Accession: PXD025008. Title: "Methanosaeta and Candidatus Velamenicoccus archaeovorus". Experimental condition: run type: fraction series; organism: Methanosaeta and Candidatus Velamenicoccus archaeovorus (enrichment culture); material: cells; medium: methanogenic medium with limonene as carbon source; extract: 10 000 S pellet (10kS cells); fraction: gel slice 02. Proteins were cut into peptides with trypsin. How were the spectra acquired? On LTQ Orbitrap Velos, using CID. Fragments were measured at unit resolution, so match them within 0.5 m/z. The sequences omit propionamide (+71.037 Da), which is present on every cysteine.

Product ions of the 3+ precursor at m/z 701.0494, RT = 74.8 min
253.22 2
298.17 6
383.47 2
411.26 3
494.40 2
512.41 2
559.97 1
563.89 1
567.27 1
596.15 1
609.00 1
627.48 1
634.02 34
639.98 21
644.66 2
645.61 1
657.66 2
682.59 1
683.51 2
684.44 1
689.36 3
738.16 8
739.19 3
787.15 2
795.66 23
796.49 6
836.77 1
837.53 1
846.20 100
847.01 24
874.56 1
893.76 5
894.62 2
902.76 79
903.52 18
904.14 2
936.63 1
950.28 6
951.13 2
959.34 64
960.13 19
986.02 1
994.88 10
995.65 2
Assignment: LAILTDADAVMIYHLINSK, 0.99
Modified residues: none
Chemical formula: C95H157N23O28S
Precursor mass error: -1.2 ppm
Measured neutral mass: 2100.126 Da
Peaks accounted for: {"298.17": "b3", "411.26": "b4", "639.98": "y17+++", "644.66": "y11++", "738.16": "y13++", "795.66": "y14++", "846.20": "y15++", "902.76": "y16++", "959.34": "y17++", "994.88": "y18++"}